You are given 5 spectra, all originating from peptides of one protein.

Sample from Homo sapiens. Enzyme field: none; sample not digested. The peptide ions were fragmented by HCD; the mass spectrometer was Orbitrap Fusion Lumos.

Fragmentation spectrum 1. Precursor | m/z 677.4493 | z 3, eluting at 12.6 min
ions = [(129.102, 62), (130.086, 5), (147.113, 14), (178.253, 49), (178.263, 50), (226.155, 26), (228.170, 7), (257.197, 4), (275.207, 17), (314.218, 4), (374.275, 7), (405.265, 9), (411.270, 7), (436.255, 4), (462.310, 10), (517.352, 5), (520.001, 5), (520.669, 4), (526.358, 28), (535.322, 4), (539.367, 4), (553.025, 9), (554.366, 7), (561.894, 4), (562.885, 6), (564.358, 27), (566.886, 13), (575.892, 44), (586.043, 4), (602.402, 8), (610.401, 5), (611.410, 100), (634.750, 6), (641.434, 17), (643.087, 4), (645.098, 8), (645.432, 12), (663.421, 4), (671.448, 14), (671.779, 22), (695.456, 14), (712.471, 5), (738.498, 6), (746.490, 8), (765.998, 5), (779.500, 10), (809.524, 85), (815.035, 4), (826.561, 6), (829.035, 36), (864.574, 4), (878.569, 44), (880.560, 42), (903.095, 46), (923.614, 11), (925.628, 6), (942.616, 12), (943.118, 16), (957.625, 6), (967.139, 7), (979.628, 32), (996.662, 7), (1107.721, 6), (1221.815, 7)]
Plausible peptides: {"PKGKKAKGKKVAPAPAVVKK": "confident"}
Matched peaks: 129.102 = y1-H2O, 130.086 = y1-NH3, 147.113 = y1, 226.155 = b2, 228.170 = int. KV, 257.197 = y2-H2O, 275.207 = y2, 314.218 = int. KGK, 374.275 = y3, 405.265 = y8^2, 411.270 = b4, 436.255 = int. PAPAV, 462.310 = b9^2, 517.352 = b10-H2O^2, 526.358 = b10^2, 535.322 = int. PAPAVV, 539.367 = b5, 554.366 = y11^2, 566.886 = b11-H2O^2, 575.892 = b11^2, 602.402 = b12-H2O^2, 610.401 = b6, 611.410 = b12^2, 641.434 = y6, 645.098 = y19^3, 645.432 = y19^3 13C, 671.448 = prec-H2O^3, 671.779 = prec-NH3^3, 695.456 = b14^2, 712.471 = y7, 738.498 = b7, 746.490 = y15^2, 779.500 = b16^2, 809.524 = y8, 829.035 = b17^2, 878.569 = b18^2, 880.560 = y9, 903.095 = y18^2, 923.614 = b9, 942.616 = b19^2, 943.118 = b19^2 13C, 967.139 = y19^2, 979.628 = y10, 1107.721 = y11, 1221.815 = b12

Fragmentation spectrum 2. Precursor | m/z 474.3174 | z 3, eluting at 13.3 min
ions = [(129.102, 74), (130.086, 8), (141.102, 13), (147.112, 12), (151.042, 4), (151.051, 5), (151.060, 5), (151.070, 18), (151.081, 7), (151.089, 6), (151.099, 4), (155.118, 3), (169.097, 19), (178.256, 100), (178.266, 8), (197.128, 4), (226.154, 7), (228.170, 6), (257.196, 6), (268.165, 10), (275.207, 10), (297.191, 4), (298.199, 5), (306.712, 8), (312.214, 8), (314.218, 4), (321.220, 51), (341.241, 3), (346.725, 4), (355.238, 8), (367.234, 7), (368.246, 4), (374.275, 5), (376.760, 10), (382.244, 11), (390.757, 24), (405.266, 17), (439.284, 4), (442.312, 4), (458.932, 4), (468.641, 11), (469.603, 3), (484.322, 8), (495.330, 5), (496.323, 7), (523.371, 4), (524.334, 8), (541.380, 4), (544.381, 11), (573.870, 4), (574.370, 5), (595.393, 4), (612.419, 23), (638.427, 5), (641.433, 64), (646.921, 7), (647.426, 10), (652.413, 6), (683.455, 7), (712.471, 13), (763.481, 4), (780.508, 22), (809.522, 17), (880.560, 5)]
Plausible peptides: {"KGKKVAPAPAVVKK": "confident"}
Matched peaks: 129.102 = y1-H2O, 130.086 = y1-NH3, 147.112 = y1, 169.097 = b2-NH3, 228.170 = int. KV, 257.196 = y2-H2O, 268.165 = int. VAP, 275.207 = y2, 297.191 = b3-NH3, 298.199 = b6-NH3^2, 306.712 = b6^2, 314.218 = b3, 321.220 = y6^2, 346.725 = b7-NH3^2, 355.238 = b7^2, 367.234 = int. PAVV, 374.275 = y3, 382.244 = b8-NH3^2, 390.757 = b8^2, 405.266 = y8^2, 439.284 = b9^2, 442.312 = b4, 468.641 = prec-NH3^3, 495.330 = int. PAVVK, 523.371 = b5-H2O, 524.334 = b11^2, 541.380 = b5, 544.381 = y5, 573.870 = b12^2, 574.370 = b12^2 13C, 595.393 = b6-NH3, 612.419 = b6, 641.433 = y6, 646.921 = y13^2, 647.426 = y13^2 13C, 712.471 = y7, 763.481 = b8-NH3, 780.508 = b8, 809.522 = y8, 880.560 = y9

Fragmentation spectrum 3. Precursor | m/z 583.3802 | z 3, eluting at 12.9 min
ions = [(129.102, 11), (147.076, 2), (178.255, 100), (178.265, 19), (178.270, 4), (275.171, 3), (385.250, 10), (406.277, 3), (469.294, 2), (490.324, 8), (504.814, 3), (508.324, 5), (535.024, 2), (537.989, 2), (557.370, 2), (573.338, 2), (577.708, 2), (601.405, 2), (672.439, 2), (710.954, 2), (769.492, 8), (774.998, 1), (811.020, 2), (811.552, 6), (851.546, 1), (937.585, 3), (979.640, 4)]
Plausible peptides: {"KAKGKKVAPAPAVVKKQ": "confident"}
Matched peaks: 147.076 = y1, 275.171 = y2, 406.277 = b8^2, 469.294 = y9^2, 490.324 = b10^2, 504.814 = y10^2, 577.708 = prec-NH3^3, 601.405 = y5, 672.439 = y6, 710.954 = y14^2, 769.492 = y7, 774.998 = y15^2, 811.552 = b8, 937.585 = y9, 979.640 = b10

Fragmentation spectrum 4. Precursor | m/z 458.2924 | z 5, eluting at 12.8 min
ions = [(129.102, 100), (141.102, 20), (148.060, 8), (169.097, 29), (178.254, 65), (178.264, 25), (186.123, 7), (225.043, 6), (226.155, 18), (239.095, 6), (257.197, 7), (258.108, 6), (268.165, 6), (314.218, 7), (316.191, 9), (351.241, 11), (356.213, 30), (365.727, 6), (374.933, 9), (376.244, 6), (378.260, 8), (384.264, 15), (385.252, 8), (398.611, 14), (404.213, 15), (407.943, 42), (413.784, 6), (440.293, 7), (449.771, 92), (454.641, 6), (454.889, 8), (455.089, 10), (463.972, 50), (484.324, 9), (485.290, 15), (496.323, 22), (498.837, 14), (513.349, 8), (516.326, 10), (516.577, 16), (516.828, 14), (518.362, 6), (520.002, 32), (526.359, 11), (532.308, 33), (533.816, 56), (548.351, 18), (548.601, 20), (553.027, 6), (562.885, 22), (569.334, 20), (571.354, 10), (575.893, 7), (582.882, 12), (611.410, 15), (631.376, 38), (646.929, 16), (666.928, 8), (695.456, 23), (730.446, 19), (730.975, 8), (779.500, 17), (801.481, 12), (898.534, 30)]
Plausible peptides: {"PKGKKAKGKKVAPAPAVVKKQE": "confident"}
Matched peaks: 141.102 = int. AP-CO, 148.060 = y1, 169.097 = int. AP, 186.123 = int. KG, 226.155 = b2, 257.197 = int. KK, 258.108 = y2-H2O, 268.165 = int. VAP, 314.218 = int. KGK, 316.191 = y5^2, 351.241 = b10^3, 356.213 = y10^3, 365.727 = y6^2, 384.264 = b11^3, 385.252 = int. KKQ, 404.213 = y3, 407.943 = b12^3, 440.293 = b13^3, 449.771 = y8^2, 454.889 = prec-NH3^5, 455.089 = prec-NH3^5 13C, 463.972 = b14^3, 484.324 = int. VKKQ, 485.290 = y9^2, 496.323 = b15^3, 520.002 = b16^3, 526.359 = b10^2, 532.308 = y4, 533.816 = y10^2, 553.027 = b17^3, 569.334 = y11^2, 575.893 = b11^2, 611.410 = b12^2, 631.376 = y5, 695.456 = b14^2, 730.446 = y6, 779.500 = b16^2, 801.481 = y7, 898.534 = y8

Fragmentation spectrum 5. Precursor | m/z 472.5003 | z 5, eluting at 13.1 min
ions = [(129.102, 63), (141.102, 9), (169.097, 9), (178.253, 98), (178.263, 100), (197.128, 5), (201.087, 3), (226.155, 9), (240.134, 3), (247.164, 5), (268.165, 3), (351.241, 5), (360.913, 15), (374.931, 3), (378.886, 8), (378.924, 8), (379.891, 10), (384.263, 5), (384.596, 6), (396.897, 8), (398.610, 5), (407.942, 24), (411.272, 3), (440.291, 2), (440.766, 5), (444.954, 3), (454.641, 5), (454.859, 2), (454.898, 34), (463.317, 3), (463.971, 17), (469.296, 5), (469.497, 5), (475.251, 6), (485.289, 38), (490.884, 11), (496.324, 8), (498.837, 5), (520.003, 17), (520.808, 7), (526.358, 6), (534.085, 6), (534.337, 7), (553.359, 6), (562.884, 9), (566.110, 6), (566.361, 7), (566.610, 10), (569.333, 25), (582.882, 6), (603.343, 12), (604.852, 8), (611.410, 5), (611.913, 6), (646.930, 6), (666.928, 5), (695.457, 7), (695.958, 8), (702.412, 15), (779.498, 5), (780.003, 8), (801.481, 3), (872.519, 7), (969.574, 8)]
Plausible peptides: {"PKGKKAKGKKVAPAPAVVKKQEA": "confident"}
Matched peaks: 201.087 = y2-H2O, 226.155 = b2, 240.134 = int. APA, 268.165 = int. VAP, 351.241 = b10^3, 379.891 = y11^3, 384.263 = b11^3, 384.596 = b11^3 13C, 407.942 = b12^3, 411.272 = b4, 440.291 = b13^3, 463.971 = b14^3, 475.251 = y4, 485.289 = y9^2, 496.324 = b15^3, 520.003 = b16^3, 520.808 = y10^2, 526.358 = b10^2, 569.333 = y11^2, 603.343 = y5, 604.852 = y12^2, 611.410 = b12^2, 611.913 = b12^2 13C, 695.457 = b14^2, 695.958 = b14^2 13C, 702.412 = y6, 779.498 = b16^2, 780.003 = b16^2 13C, 801.481 = y7, 872.519 = y8, 969.574 = y9

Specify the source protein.
Large ribosomal subunit protein eL8 (RPL7A, P62424).

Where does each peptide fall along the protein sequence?
PKGKKAKGKKVAPAPAVVKK (2-21), PKGKKAKGKKVAPAPAVVKKQE (2-23), PKGKKAKGKKVAPAPAVVKKQEA (2-24), KAKGKKVAPAPAVVKKQ (6-22), KGKKVAPAPAVVKK (8-21).

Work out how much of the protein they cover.
Residues covered: 23; residues in the protein: 266; coverage: 9%.